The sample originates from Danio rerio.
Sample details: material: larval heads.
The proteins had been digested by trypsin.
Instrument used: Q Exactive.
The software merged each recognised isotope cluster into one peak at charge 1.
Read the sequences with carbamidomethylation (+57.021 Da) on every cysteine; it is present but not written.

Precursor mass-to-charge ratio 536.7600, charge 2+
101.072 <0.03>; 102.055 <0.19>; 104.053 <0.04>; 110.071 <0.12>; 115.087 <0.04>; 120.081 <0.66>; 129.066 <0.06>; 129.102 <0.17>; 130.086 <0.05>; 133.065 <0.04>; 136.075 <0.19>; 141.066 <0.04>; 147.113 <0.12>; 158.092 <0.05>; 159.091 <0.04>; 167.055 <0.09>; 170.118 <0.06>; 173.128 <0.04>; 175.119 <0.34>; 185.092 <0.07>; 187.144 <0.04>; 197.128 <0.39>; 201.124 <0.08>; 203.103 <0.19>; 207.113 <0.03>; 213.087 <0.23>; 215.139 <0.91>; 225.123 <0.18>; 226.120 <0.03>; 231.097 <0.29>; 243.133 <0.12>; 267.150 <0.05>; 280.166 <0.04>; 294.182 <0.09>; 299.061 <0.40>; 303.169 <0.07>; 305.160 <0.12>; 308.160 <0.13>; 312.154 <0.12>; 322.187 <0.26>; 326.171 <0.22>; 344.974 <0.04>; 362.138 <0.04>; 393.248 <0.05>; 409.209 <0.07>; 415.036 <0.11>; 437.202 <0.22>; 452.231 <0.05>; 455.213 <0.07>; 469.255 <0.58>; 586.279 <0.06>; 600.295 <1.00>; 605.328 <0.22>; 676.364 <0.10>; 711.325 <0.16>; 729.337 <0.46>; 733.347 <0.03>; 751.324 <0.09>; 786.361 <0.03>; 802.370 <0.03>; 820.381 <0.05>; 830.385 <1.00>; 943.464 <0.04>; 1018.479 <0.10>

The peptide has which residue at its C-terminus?
Arginine [R].

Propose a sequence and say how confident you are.
ELTEMFFR, confident

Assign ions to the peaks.
102.055	a1
104.053	Imm-M
120.081	Imm-F
158.092	y1-NH3
175.119	y1
203.103	TE-CO internal
213.087	TE-H2O internal
215.139	a2
225.123	b2-H2O
231.097	TE internal
243.133	b2
305.160	y2-NH3
322.187	y2
326.171	b3-H2O
362.138	TEM internal
452.231	y3-NH3
455.213	b4-H2O
469.255	y3
600.295	y4
711.325	y5-H2O
729.337	y5
830.385	y6
943.464	y7

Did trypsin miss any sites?
No site was missed.

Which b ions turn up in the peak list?
b2.